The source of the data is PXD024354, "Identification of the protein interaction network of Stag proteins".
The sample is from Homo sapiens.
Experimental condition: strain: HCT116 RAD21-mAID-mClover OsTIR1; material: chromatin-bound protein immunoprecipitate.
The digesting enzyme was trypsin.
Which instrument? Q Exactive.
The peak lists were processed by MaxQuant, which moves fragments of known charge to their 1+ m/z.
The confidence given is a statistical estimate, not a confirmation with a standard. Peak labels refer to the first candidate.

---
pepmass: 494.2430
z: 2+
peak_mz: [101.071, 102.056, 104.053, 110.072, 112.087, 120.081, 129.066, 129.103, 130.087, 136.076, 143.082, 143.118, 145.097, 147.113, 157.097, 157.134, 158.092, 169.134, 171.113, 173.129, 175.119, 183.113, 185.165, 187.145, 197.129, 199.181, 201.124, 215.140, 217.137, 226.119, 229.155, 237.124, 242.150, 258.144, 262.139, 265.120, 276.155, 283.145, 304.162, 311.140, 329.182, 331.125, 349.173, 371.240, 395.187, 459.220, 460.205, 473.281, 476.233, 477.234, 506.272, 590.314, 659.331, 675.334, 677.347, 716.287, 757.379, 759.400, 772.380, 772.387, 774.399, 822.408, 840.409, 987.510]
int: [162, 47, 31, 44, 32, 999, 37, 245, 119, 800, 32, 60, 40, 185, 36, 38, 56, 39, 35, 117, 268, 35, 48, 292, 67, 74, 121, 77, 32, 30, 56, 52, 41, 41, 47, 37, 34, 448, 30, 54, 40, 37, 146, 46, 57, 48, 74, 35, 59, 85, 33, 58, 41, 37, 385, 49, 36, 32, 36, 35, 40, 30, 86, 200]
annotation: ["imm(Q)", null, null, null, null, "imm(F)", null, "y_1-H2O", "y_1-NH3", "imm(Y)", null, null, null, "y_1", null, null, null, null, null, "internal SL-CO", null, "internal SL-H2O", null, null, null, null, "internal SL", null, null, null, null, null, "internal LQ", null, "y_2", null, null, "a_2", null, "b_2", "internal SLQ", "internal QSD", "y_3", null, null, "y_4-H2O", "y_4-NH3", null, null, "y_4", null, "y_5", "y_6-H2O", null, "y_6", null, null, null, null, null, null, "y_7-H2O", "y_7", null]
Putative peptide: FYSLQSDK (confidence 99%)
Cleavages seen: 7 of 7
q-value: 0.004
Source protein: WD repeat-containing protein 75 (WDR75, Q8IWA0)
Location: 360-367
Precursor neutral mass: 986.471 Da
Cleavage: one end was not made by the enzyme